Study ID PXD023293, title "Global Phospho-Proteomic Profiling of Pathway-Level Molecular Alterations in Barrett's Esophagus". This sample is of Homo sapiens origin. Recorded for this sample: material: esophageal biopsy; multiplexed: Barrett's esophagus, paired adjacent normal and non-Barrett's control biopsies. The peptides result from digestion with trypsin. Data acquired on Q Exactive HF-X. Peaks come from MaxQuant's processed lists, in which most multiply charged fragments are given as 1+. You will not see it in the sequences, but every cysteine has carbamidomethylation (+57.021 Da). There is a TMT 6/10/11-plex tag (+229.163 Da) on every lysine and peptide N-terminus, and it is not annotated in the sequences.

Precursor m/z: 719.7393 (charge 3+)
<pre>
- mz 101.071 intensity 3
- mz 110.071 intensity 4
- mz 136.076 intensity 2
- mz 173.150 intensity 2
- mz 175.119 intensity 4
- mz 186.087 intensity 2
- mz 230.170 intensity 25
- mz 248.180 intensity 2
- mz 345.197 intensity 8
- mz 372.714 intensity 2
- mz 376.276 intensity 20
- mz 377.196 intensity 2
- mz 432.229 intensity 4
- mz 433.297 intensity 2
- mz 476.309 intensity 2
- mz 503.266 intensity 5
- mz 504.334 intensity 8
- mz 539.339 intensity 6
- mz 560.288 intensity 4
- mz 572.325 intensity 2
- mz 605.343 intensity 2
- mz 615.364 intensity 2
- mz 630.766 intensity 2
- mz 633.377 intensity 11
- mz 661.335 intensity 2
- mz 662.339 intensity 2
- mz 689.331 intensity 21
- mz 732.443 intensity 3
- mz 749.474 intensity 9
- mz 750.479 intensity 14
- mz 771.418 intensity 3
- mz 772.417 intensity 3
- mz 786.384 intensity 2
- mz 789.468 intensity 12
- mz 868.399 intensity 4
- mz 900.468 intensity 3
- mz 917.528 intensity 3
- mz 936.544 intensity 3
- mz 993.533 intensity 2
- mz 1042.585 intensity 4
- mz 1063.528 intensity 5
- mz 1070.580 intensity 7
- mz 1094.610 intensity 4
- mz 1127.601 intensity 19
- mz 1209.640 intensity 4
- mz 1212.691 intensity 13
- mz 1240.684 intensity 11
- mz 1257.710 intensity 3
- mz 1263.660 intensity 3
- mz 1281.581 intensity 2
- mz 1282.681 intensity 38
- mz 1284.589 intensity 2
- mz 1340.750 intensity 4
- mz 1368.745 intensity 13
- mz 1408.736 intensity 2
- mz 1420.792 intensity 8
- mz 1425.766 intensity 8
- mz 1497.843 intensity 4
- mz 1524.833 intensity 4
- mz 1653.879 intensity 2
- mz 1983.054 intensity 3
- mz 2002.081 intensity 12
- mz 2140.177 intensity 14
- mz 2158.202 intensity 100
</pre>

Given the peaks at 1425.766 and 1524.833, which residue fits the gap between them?
The distance between the peaks is 99.067, which fits the residue mass of valine (V), 99.068.

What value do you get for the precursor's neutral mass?
2156.196 Da, found by subtracting 1.00728 from the m/z and multiplying the difference by 3.

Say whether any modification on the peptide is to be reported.
No.

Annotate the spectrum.
101.071  imm Q
230.170  whole tag
376.276  y(1)
504.334  y(2)
615.364  y(3)-H2O
633.377  y(3)
732.443  y(4)
772.417  b(4)
789.468  y(5)
917.528  y(6)
1042.585  a(7)
1070.580  b(7)
1127.601  b(8)
1212.691  a(9)
1240.684  b(9)
1340.750  a(10)
1368.745  b(10)
1408.736  b(11)-NH3
1425.766  b(11)
1524.833  b(12)
1653.879  b(13)

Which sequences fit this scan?
QREELGQGLQGVEQK (almost certain, 99%)

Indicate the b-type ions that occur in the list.
b4, b7, b8, b9, b10, b11, b12 and b13.

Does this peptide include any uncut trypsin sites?
The enzyme failed to cut after R2, giving a count of 1.

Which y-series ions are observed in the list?
y1, y2, y3, y4, y5 and y6.

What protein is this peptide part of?
Cytoskeleton-associated protein 4 (CKAP4, Q07065), residues 147 to 161.